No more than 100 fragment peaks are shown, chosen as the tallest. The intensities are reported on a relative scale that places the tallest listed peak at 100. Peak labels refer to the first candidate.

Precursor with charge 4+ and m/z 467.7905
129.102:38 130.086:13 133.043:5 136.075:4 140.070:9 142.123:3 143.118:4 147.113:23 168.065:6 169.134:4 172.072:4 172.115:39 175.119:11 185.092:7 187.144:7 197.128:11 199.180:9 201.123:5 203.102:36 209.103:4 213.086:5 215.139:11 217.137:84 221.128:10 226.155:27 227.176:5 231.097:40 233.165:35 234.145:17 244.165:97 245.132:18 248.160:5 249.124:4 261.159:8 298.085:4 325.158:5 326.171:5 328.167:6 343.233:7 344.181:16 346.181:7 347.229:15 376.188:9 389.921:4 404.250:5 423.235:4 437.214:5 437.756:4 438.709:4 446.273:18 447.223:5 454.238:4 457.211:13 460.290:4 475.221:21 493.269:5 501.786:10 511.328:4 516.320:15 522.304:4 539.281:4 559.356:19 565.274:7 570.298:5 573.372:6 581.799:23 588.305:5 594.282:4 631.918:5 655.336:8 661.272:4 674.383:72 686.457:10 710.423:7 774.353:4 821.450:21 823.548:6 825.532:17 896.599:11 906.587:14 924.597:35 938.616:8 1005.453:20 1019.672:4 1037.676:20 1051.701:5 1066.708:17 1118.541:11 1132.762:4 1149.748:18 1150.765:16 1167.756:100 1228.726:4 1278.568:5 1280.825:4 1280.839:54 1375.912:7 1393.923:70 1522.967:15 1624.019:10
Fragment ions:
- 147.113: y1 +K
- 244.165: y2 +P
- 343.233: y3 +V
- 1066.708: y9
- 1167.756: y10 +T
- 389.921: y10(3+)
- 1280.839: y11 +I
- 1393.923: y12 +I
- 1522.967: y13 +E
- 1624.019: y14 +T
- 245.132: b2 +MI
- 346.181: b3 +T
- 475.221: b4 +E
- 588.305: b5 +I
- 129.102: y1-H2O
- 130.086: y1-NH3
- 226.155: y2-H2O
- 1149.748: y10-H2O
- 631.918: y11-H2O(2+)
- 1375.912: y12-H2O
- 328.167: b3-H2O
- 457.211: b4-H2O
- 570.298: b5-H2O
- 217.137: a2
- 169.134: int VP-CO
- 187.144: int IT-CO
- 197.128: int VP
- 199.180: int II-CO
- 203.102: int TE-CO
- 213.086: int TE-H2O
- 215.139: int IT
- 227.176: int II
- 231.097: int TE
- 326.171: int ITE-H2O
- 344.181: int ITE
Best candidate: MITEIITNVRLLKVPK (firm)
Mods: none
Formula: C85H154N22O22S
Monoisotopic mass: 1867.1329 Da
Precursor error: +0.0 ppm
Intensity explained: 55%
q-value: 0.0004
Protein's organism: Nematostella vectensis
Residues whose order the peaks leave open: M1-I2, N8-K13

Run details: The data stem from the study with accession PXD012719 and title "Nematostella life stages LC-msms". Sample: Nematostella vectensis. Enzyme: trypsin. Spectra from Q Exactive. Where isotope peaks gave a fragment's charge, it was converted to its singly charged m/z.